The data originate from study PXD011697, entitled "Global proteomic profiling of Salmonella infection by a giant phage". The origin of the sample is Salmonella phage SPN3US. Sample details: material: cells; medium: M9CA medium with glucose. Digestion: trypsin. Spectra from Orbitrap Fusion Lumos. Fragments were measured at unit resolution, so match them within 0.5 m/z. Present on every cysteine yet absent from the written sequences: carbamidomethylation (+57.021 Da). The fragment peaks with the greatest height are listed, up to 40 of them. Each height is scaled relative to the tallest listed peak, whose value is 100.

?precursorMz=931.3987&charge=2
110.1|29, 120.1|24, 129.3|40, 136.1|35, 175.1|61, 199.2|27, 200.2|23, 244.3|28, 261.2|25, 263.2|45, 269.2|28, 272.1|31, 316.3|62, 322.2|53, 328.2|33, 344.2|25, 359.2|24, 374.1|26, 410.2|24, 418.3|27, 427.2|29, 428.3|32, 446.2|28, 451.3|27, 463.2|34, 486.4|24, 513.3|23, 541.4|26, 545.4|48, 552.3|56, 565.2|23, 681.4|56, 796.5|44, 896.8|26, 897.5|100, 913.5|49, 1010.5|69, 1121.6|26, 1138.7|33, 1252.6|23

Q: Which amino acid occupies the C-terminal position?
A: That is arginine (R).

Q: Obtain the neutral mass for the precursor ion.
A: 1860.783 Da [(m/z − 1.00728) × 2].

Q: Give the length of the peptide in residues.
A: It has 15 residues.

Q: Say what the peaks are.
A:
y1 +R	175.1
y2 +F	322.2
y3 +E	451.3
y4 +T	552.3
y5 +E	681.4
y6 +D	796.5
y7 +T	897.5
y8 +L	1010.5
y9 +Q	1138.7
y10 +N	1252.6
b3 +AED	316.3
b4 +M[Oxidation]	463.2
y9-NH3	1121.6
immonium F	120.1

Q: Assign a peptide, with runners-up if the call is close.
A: AEDM[Oxidation]FNQLTDETEFR
Assignment confidence: very strong, 99%